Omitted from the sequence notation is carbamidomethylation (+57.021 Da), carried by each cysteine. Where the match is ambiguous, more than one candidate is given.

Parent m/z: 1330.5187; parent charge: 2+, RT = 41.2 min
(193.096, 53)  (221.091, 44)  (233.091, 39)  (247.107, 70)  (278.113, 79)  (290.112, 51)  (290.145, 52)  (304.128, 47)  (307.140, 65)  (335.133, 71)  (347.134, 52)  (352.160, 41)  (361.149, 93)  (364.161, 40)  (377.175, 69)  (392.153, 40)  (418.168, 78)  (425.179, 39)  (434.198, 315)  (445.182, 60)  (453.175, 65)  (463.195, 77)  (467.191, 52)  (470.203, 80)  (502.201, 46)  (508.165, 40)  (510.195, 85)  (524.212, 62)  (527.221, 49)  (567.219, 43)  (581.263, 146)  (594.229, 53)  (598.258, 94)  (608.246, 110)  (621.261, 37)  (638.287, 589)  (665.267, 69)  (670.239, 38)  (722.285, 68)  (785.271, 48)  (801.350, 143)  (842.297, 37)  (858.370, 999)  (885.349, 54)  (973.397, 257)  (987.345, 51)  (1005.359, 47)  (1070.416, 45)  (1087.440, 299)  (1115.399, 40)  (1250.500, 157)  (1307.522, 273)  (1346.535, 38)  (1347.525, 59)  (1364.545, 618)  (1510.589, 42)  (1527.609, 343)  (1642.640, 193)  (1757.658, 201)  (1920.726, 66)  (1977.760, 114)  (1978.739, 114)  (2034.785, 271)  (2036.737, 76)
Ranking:
1. GAYGGGYGGYDDYGGYNDGYGFGSDR, 99%
Chemical formula: C117H146N30O43
Calculated mass: 2659.0160 Da
Error: +2.6 ppm
Matched intensity: 79%
Cleavages seen: 19 of 25
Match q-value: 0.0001
Source protein: Heterogeneous nuclear ribonucleoprotein H2 (HNRNPH2, P55795)
Residues: 234-259
Measured neutral mass: 2659.023 Da
Order not shown by the fragments: G1-G6, D25-R26
Interpreted peaks: 193.096 internal-YG-CO; 221.091 internal-YG; 278.113 internal-YN; 290.145 y2; 335.133 internal-GYN; 377.175 y3; 392.153 internal-GGYN; 425.179 internal-GYGF; 434.198 y4; 445.182 b6-H2O; 463.195 b6; 581.263 y5; 608.246 b7-H2O; 621.261 y6-NH3; 638.287 y6; 665.267 b8-H2O; 722.285 b9-H2O; 801.350 y7; 858.370 y8; 885.349 b10-H2O; 973.397 y9; 1070.416 y10-NH3; 1087.440 y10; 1115.399 b12-H2O; 1250.500 y11; 1307.522 y12; 1346.535 y13-H2O; 1347.525 y13-NH3; 1364.545 y13; 1510.589 y14-NH3; 1527.609 y14; 1642.640 y15; 1757.658 y16; 1920.726 y17; 1977.760 y18; 2034.785 y19

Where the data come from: The sample was taken from Homo sapiens. Protein cleavage by trypsin.